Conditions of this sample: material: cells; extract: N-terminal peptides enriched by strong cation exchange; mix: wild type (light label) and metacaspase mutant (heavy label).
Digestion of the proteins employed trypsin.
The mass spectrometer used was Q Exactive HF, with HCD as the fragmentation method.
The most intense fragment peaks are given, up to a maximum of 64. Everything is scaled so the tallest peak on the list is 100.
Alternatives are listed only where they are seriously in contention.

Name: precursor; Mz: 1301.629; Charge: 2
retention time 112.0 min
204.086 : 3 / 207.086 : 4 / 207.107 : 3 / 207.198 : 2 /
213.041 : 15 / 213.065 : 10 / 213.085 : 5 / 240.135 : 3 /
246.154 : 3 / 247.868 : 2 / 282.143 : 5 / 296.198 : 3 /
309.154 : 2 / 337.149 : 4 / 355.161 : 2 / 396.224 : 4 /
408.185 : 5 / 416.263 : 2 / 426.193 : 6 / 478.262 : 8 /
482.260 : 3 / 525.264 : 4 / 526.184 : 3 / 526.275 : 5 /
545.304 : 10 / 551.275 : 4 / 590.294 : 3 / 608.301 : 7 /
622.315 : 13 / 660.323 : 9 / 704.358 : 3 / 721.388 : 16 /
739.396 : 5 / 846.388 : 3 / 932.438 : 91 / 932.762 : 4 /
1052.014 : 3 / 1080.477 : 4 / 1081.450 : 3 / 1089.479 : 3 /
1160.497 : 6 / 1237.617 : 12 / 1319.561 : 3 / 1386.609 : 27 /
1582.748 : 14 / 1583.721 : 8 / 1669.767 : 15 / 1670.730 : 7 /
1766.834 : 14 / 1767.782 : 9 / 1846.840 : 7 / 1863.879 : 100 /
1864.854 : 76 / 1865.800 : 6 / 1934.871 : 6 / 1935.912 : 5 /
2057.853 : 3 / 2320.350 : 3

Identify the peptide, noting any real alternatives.
VTIEGPAAPPSPVPEANEADDEAVAR
Conf.: firm, 99%

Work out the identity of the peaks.
internal PAA 240.14 | y(2) 246.15 | internal PPS 282.14 | b(3)-H2O 296.20 | internal EGPA 355.16 | y(4) 416.26 | internal PPSPV 478.26 | b(5)-H2O 482.26 | y(5) 545.30 | internal PVPEAN 608.30 | y(6) 660.32 | b(8)-H2O 721.39 | b(8) 739.40 | y(8) 846.39 | y(18)^2 932.44 | y(21)^2 1052.01 | y(10) 1089.48 | y(11) 1160.50 | y(13) 1386.61 | y(15) 1582.75 | y(16) 1669.77 | y(17) 1766.83 | y(18)-NH3 1846.84 | y(18) 1863.88 | y(19) 1934.87

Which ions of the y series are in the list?
y2, y4, y5, y6, y8, y10, y11, y13, y15, y16, y17, y18, y19 and y21.

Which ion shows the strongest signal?
The peak at m/z 1863.879 is assigned to y(18), which represents the last 18 residues (PPSPVPEANEADDEAVAR), charge 1+.

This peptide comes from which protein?
Uncharacterized protein (CHLRE_03g196900v5, A8IWT7), residues 123 to 148.

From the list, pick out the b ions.
b8.